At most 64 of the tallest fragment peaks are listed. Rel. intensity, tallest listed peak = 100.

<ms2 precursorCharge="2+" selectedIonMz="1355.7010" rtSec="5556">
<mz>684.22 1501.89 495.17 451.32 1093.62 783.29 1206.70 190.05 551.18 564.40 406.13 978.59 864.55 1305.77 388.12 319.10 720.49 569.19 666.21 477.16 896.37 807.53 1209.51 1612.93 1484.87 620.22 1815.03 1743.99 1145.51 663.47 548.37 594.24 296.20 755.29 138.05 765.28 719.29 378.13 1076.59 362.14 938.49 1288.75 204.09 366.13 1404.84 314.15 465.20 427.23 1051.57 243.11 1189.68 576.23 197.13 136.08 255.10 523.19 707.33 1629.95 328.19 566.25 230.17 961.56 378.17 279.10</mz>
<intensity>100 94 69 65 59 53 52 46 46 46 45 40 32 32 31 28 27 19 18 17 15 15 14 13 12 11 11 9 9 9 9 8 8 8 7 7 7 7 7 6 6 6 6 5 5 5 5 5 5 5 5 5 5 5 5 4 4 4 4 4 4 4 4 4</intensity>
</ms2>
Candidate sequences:
#1 [+42.0106]-M[+15.9949]ESYDVIANQPVVIDNGSGVIK[+304.2071]: 99%
Mods: acetylation on the N-terminus, oxidation on M1 and a TMTpro tag on K22; Elemental formula: C112[13C]7H193N27[15N]2O40S; Explained intensity: 93%; Taxon: Rattus norvegicus; Order taken from the database: none
Fragment matches: 136.08 = Imm-Y | 190.05 = b1 | 197.13 = int. PV | 243.11 = int. NQ | 255.10 = b2-CH4SO | 279.10 = int. YD | 296.20 = int. PVV | 314.15 = int. ANQ | 319.10 = b2 | 328.19 = int. DVI | 366.13 = int. SYD | 378.13 = a3 | 378.17 = int. YDV | 388.12 = b3-H2O | 406.13 = b3 | 427.23 = int. IANQ | 451.32 = y1 | 465.20 = int. SYDV | 495.17 = int. ESYD | 551.18 = b4-H2O | 564.40 = y2 | 569.19 = b4 | 620.22 = b5-CH4SO | 663.47 = y3 | 666.21 = b5-H2O | 684.22 = b5 | 719.29 = b6-CH4SO | 720.49 = y4 | 755.29 = a6 | 765.28 = b6-H2O | 783.29 = b6 | 807.53 = y5 | 864.55 = y6 | 896.37 = b7 | 961.56 = y7-NH3 | 978.59 = y7 | 1076.59 = y8-NH3 | 1093.62 = y8 | 1145.51 = b10-CH4SO | 1189.68 = y9-NH3 | 1206.70 = y9 | 1209.51 = b10 | 1288.75 = y10-NH3 | 1305.77 = y10 | 1404.84 = y11 | 1484.87 = y12-NH3 | 1501.89 = y12 | 1612.93 = y13-NH3 | 1629.95 = y13 | 1743.99 = y14 | 1815.03 = y15

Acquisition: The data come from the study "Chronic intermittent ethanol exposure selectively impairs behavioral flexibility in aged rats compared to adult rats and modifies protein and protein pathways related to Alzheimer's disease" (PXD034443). Origin (species): Rattus norvegicus. Sample details: material: hippocampus; time: young adult (8 weeks old at start); tmt mix: ethanol gavage and water gavage rats; fraction: 14. Enzymatic digestion was performed using trypsin. Instrument used: Q Exactive HF.